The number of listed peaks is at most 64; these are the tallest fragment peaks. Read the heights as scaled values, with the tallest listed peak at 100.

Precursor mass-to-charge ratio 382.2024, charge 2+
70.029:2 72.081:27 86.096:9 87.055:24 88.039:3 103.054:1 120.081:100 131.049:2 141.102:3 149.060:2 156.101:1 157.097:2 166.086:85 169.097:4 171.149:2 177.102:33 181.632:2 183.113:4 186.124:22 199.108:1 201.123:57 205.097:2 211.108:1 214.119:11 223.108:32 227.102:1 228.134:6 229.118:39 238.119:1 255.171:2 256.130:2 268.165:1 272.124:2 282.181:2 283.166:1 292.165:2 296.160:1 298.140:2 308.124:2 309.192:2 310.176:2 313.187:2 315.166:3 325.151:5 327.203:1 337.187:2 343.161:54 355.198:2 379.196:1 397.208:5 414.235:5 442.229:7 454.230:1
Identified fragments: V immonium (72.081), L/I immonium (86.096), N immonium (87.055), a1 (88.039), F immonium (120.081), int(VG) (157.097), y1 (166.086), int(NV-CO) (186.124), a2 (201.123), y2-H2O (205.097), b2-H2O (211.108), int(NV) (214.119), y2 (223.108), int(LN) (228.134), b2 (229.118), int(NVV) (313.187), a3 (315.166), b3-H2O (325.151), int(LNV) (327.203), b3 (343.161), a4 (414.235), b4 (442.229)
Matches:
1. DLNVVGF: 95%
Theoretical neutral mass: 762.3912 Da
Share of listed intensity explained: 84%
Bond coverage: 5 of 6
Neutral mass: 762.390 Da
Termini: one end was not made by the enzyme
Residues the ladder does not order: D1-L2

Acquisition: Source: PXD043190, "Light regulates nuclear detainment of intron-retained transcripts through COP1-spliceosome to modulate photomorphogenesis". Sample organism: Arabidopsis thaliana. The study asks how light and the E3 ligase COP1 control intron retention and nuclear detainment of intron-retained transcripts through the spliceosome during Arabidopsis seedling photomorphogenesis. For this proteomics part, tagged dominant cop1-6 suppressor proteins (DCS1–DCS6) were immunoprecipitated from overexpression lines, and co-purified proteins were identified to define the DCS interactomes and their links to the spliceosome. The sample: genotype: DCS2 overexpression (YFP tag); treatment: immunoprecipitation bait DCS2 (YFP tag). Proteins were cut into peptides with trypsin. Precursors were fragmented using HCD; instrument: Orbitrap Fusion.